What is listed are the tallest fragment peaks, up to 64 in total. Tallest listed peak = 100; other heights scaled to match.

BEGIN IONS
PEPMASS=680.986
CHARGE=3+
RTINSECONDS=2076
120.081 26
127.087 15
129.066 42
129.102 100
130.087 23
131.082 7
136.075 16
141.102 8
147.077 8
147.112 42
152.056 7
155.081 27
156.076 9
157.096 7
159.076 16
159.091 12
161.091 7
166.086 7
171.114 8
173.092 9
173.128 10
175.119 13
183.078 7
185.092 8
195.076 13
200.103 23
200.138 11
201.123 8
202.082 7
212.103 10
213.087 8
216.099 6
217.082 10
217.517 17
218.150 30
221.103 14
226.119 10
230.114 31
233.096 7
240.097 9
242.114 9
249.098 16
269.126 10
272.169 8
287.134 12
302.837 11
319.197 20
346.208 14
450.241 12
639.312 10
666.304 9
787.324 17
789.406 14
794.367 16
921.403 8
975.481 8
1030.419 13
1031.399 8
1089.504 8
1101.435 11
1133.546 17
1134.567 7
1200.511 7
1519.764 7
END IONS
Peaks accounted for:
147.112,y1 +K
218.150,y2 +A
319.197,y3 +T
450.241,y4 +M
666.304,y6 +SE
794.367,y8 +GA
639.312,y12(2+)
129.066,b2 +GA
200.103,b3 +A
287.134,b4 +S
129.102,y1-H2O
130.087,y1-NH3
200.138,y2-H2O
201.123,y2-NH3
269.126,b4-H2O
212.103,int AAS-H2O
216.099,int GAS
230.114,int AAS
120.081,F immonium
Peptide: GAASSNFEQRAQGASEMTAK (0.99)
Modifications: none
Elemental formula: C82H133N27O32S
Intensity explained: 48%
Cleavages seen: 10 of 19
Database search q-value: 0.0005
Stretches of unproven order: G1-A2, S5-E8, Q9-Q12, G13-A14, S15-E16

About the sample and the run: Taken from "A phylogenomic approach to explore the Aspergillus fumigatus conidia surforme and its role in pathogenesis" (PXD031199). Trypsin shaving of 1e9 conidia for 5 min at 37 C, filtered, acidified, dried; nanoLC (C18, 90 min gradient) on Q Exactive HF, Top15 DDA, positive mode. Sample conditions: material: conidial surface peptides (trypsin shaving); medium: potato dextrose agar. Protease for the digest: trypsin. MS/MS acquired on Q Exactive HF.